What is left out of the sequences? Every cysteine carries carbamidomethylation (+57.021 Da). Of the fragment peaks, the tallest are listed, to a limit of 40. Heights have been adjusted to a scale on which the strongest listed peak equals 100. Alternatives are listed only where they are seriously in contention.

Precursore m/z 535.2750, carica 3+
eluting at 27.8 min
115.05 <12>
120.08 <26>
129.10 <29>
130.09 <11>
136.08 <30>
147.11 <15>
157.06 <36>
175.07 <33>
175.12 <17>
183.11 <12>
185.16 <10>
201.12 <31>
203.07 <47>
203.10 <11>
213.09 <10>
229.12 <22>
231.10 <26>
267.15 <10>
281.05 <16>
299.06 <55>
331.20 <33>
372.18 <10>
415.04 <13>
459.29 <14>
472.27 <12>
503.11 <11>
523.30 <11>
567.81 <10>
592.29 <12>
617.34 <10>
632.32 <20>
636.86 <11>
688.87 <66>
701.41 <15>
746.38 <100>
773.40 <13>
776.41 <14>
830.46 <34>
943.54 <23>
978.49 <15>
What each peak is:
y(1)+	147.11
y(3)+	331.20
y(4)+	459.29
y(6)+	701.41
y(7)+	830.46
y(8)+	943.54
y(8)++	472.27
y(11)++	636.86
b(2)+	203.07
y(1)-H2O+	129.10
y(1)-NH3+	130.09
a(2)+	175.07
internal IEE	372.18
Top candidate: SDETEVIEEIKPSK (99%)
Formula: C68H114N16O28; Calculated monoisotopic mass: 1602.7988 Da; Matched intensity: 32%; Cleavages seen: 8 of 13; Protein: Translocation protein SEC62 (NEZAVI_LOCUS7002, A0A9P0MNN4); Location: 11-24; Taxon: Nezara viridula; Neutral mass: 1602.803 Da

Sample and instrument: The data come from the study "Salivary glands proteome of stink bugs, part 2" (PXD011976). Sample origin: Nezara viridula. Salivary glands from four mature females dissected, crushed and sonicated in extraction buffer; reduced, alkylated, cleaned up with a 2D Clean-Up Kit, digested in solution with trypsin; LC-MS/MS on Q Exactive Plus, positive ion mode. Sample details: material: salivary glands; sex and stage: mature female; extract: soluble protein extract, trypsin digest. Enzyme used for proteolysis: trypsin. Acquired on Q Exactive Plus.